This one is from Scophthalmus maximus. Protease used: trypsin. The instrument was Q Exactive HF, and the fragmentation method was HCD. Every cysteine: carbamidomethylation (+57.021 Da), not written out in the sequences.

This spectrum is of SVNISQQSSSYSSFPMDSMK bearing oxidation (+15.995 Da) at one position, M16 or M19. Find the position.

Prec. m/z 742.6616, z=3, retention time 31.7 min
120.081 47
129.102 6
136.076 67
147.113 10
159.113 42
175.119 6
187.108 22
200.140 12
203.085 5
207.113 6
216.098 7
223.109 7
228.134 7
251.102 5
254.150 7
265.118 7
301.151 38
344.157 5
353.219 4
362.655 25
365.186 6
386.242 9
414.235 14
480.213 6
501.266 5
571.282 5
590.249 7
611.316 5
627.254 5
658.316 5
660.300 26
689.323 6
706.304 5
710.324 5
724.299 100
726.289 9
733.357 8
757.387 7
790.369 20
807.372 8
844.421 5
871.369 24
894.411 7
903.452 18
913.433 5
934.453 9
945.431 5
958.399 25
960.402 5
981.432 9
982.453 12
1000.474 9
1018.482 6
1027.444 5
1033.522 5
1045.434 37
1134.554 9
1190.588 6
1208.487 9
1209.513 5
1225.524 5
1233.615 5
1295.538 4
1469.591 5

The evidence from y3 at 365.186 and y4 at 480.213 fits M16 and not M19. The peptide is SVNISQQSSSYSSFPM[Oxidation]DSMK; the site is M16.

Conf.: 99%
Ions assigned:
| m/z | ion |
|---|---|
| 120.081 | immonium F |
| 129.102 | y1-H2O |
| 136.076 | immonium Y |
| 147.113 | y1 |
| 159.113 | a2 |
| 187.108 | b2 |
| 200.140 | internal NI-CO |
| 216.098 | internal SQ |
| 223.109 | internal SY-CO |
| 228.134 | internal NI |
| 251.102 | internal SY |
| 301.151 | b3 |
| 344.157 | internal SQQ |
| 362.655 | y6²⁺ |
| 365.186 | y3 |
| 386.242 | a4 |
| 414.235 | b4 |
| 480.213 | y4 |
| 501.266 | b5 |
| 611.316 | b6-H2O |
| 627.254 | y5 |
| 660.300 | y6-CH4SO |
| 724.299 | y6 |
| 726.289 | y13-H2O²⁺ |
| 757.387 | b7 |
| 807.372 | y7-CH4SO |
| 844.421 | b8 |
| 871.369 | y7 |
| 913.433 | b9-H2O |
| 958.399 | y8 |
| 981.432 | y9-CH4SO |
| 1000.474 | b10-H2O |
| 1018.482 | b10 |
| 1045.434 | y9 |
| 1208.487 | y10 |
| 1295.538 | y11 |
| 1469.591 | y13 |